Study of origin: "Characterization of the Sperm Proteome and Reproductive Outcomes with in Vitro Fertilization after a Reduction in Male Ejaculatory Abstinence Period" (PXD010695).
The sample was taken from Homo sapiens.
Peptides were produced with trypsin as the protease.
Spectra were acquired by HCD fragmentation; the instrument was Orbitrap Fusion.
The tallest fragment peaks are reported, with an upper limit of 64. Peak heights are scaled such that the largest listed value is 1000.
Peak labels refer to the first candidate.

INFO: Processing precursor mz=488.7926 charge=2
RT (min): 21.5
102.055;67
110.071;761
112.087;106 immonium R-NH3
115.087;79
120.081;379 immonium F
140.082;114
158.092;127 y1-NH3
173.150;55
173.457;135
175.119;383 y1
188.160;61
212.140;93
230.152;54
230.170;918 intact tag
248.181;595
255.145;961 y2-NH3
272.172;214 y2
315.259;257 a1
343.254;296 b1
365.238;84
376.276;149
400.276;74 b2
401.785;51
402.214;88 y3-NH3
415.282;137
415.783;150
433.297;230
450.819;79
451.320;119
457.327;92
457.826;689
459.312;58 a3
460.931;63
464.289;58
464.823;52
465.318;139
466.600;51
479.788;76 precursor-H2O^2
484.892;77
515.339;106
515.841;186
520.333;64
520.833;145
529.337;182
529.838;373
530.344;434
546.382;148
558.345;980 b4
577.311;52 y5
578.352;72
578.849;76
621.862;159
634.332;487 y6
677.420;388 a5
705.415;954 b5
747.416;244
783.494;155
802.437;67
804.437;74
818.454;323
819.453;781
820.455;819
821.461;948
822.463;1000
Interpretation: [+229.1629]-LGSAFPR, probable, 95%
Modifications: a TMT 6/10/11-plex tag on the N-terminus
Formula: C42[13C]4H74N11[15N]O11
Calculated monoisotopic mass: 975.5705 Da
Explained intensity: 39%
Bond coverage: 5 of 6